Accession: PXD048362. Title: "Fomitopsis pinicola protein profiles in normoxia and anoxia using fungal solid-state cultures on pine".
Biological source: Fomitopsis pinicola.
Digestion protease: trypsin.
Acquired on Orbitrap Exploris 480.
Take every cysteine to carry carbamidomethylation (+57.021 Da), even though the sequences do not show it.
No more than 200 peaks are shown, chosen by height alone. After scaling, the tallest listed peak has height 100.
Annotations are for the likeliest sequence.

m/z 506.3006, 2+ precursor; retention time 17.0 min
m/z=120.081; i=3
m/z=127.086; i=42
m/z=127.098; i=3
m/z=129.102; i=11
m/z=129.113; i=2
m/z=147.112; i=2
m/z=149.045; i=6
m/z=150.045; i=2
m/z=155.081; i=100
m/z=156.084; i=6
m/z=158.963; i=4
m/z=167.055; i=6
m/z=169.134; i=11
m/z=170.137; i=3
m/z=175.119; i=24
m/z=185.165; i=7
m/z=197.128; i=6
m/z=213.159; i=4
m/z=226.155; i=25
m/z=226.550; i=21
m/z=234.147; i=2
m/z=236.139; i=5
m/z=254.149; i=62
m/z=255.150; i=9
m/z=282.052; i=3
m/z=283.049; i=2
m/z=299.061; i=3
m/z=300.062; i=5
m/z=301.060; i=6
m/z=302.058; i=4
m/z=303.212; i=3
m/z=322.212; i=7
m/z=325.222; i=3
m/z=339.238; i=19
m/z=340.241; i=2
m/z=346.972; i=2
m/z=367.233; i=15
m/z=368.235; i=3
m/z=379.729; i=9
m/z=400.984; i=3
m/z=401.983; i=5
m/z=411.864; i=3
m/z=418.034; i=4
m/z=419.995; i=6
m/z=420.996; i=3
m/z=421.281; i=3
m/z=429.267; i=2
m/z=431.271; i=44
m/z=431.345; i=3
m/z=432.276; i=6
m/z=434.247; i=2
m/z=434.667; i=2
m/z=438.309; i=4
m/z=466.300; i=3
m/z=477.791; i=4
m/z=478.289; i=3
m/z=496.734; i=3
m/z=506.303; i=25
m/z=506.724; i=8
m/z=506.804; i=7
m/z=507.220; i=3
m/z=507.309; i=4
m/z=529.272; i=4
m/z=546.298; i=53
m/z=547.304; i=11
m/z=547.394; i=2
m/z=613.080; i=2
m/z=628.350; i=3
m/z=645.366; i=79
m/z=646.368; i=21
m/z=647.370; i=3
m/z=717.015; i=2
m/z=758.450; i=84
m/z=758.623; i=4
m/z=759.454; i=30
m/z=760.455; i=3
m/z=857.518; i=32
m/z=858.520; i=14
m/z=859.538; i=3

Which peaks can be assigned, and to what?
y1 +R at 175.119, y2 +K at 303.212, y4 +GA at 431.271, y5 +D at 546.298, y6 +V at 645.366, y7 +L at 758.450, y7(2+) at 379.729, y8 +V at 857.518, y8(2+) at 429.267, y9(2+) +P at 477.791, b2 +GP at 155.081, b3 +V at 254.149, b4 +L at 367.233, b5 +V at 466.300, y5-NH3 at 529.272, b3-H2O at 236.139, a2 at 127.086, a3 at 226.155, a4 at 339.238, a5 at 438.309, p(2+) at 506.303, internal PV-CO at 169.134, internal VL-CO at 185.165, internal PV at 197.128, internal VL at 213.159, imm R at 129.113, b2 13C at 156.084, internal PV-CO 13C at 170.137, b3 13C at 255.150, a4 13C at 340.241, b4 13C at 368.235, y4 13C at 432.276, y9(2+) 13C at 478.289, p(2+) 13C at 506.804, p(2+) 13C2 at 507.309, y5 13C at 547.304, y6 13C at 646.368, y6 13C2 at 647.370, y7 13C at 759.454, y7 13C2 at 760.455, y8 13C at 858.520

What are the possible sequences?
GPVLVDGAKR (99%)

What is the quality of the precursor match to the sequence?
Theory gives m/z 506.3009; the error is then -0.6 ppm.

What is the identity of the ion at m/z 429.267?
The ion at m/z 429.267 is y8(2+), corresponding to the last 8 residues (VLVDGAKR), charge 2+.

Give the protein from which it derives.
Glycoside hydrolase family 78 protein (DAEQUDRAFT_766101, A0A165PW61, Daedalea quercina), residues 242 to 251 (other genes whose proteins hold it: 1).

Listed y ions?
y1, y2, y4, y5, y6, y7, y8 and y9.